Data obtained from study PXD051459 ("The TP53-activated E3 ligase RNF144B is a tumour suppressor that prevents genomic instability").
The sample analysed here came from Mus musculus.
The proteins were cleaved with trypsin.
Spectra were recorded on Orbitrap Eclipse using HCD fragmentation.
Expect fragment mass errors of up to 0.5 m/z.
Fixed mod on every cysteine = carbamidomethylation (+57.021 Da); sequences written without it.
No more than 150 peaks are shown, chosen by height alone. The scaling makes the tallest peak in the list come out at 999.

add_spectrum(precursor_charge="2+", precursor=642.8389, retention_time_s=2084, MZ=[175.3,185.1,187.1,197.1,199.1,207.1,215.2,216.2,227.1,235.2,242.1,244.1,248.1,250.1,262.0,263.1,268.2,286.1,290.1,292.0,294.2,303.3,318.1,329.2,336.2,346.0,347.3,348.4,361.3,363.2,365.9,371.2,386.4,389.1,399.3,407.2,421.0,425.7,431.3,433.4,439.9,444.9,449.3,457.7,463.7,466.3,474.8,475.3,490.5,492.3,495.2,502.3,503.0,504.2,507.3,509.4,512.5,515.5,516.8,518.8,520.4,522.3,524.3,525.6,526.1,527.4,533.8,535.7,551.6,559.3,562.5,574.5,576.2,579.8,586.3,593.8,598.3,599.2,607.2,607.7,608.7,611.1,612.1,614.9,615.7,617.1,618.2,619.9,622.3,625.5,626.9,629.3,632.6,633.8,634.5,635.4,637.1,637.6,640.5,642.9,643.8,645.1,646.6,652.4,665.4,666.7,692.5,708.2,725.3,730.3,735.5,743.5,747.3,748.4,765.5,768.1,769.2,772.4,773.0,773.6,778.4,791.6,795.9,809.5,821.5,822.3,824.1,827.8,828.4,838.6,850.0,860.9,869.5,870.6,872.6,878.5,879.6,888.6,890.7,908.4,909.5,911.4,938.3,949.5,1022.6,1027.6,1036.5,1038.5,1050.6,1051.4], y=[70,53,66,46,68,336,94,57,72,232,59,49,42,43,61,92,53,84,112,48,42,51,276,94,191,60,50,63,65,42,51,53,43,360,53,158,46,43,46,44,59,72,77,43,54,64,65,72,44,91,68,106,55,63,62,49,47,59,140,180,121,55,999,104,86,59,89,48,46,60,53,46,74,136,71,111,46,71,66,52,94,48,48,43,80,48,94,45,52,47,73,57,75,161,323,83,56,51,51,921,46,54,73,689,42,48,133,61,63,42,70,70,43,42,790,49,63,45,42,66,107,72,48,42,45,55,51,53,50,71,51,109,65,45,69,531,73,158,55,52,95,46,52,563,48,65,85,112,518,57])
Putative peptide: AYTALLQPHDR (0.99)
Elemental formula: C57H89N17O17; Calculated mass: 1283.6622 Da; Explained intensity: 39%; Bond coverage: 7 of 10; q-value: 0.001; Source protein: Serine hydroxymethyltransferase, mitochondrial (Shmt2, Q9CZN7); Protein positions: 150-160; Observed mass: 1283.663 Da
Fragment assignments: a2+ at 207.1, b2+ at 235.2, y2+ at 290.1, b3-H2O+ at 318.1, b3+ at 336.2, b4+ at 407.2, a5+ at 492.3, b5-H2O+ at 502.3, y4-NH3+ at 507.3, b5+ at 520.4, y4+ at 524.3, y9++ at 526.1, prec-H2O++ at 633.8, y5+ at 652.4, b7-H2O+ at 743.5, y6+ at 765.5, y7+ at 878.5, y7+ isotope at 879.6, y8+ at 949.5, y9+ at 1050.6, y9+ isotope at 1051.4